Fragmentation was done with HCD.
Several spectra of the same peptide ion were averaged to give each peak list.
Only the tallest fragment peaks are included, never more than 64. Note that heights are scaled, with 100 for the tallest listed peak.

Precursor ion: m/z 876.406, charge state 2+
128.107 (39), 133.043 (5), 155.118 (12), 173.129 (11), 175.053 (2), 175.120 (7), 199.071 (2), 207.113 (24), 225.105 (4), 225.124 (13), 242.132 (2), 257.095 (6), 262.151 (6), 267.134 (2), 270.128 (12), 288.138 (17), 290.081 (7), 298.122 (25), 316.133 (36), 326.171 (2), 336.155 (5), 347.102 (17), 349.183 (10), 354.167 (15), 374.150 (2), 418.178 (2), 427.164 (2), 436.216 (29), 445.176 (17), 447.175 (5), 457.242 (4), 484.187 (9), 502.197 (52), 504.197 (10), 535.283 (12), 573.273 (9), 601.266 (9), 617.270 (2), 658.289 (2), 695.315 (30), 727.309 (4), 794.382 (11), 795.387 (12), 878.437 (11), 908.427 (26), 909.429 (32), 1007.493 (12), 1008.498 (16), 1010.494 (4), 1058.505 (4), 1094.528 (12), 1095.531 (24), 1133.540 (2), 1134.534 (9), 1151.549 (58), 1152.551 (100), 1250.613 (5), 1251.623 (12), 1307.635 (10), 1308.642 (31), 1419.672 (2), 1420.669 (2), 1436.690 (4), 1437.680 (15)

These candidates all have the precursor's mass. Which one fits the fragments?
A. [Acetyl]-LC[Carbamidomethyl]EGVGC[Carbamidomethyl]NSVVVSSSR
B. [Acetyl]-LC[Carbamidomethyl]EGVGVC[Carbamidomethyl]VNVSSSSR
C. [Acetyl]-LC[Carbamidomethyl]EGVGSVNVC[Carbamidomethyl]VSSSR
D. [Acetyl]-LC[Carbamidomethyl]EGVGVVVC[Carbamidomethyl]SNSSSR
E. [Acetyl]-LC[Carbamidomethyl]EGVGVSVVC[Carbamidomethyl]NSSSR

Answer: C
Looking at matched b and y ions, we get 15 for A, 14 for B, 19 for C, 14 for D and 15 for E.

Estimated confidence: secure, 99%
Marked peaks: y1 = 175.120, y2 = 262.151, y3 = 349.183, y4 = 436.216, y5 = 535.283, y6 = 695.315, y7 = 794.382, y8 = 908.427, y9 = 1007.493, y10 = 1094.528, y11 = 1151.549, y12 = 1250.613, y13 = 1307.635, y14 = 1436.690, b2 = 316.133, b3 = 445.176, b4 = 502.197, b5 = 601.266, b6 = 658.289, y11-18 = 1133.540, b2-18 = 298.122, b3-18 = 427.164, b4-18 = 484.187, b7-18 = 727.309, a1 = 128.107, a2 = 288.138, a5 = 573.273, int(C[Carbamidomethyl]E) = 290.081, int(C[Carbamidomethyl]EG) = 347.102, int(NVC[Carbamidomethyl]) = 374.150, imm C(cam) = 133.043